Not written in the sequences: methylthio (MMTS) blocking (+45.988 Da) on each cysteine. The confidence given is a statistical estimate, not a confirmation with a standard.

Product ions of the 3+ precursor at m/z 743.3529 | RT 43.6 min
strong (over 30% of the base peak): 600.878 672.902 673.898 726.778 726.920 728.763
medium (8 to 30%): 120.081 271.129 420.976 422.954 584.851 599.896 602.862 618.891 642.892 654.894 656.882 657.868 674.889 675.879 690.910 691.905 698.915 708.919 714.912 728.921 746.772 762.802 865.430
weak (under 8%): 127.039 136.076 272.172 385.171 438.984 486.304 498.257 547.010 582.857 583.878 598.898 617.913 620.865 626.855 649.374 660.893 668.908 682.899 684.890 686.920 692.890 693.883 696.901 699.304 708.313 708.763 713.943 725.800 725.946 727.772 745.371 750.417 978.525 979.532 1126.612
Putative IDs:
#1 [Formyl]-LENLEEMDTFLDTYTLPR (prob. 0.40)
Measured neutral mass: 2227.037 Da
Matched peaks: 272.172 (y2), 486.304 (y4), 649.374 (y5), 750.417 (y6), 978.525 (y8), 271.129 (b2), 385.171 (b3), 498.257 (b4), 120.081 (Imm-F), 136.076 (Imm-Y)

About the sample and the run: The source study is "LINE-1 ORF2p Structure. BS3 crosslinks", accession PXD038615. Organism of origin: Homo sapiens. Recombinant full-length ORF2p (expressed in Sf9 insect cells) cross-linked with BS3, digested, analysed by LC-MS/MS on an Orbitrap Exploris 480 for cross-link identification. Sample details: material: purified full-length ORF2p protein; treatment: BS3 cross-linker. Digested with trypsin. Acquisition details: instrument Orbitrap Exploris 480, fragmentation HCD.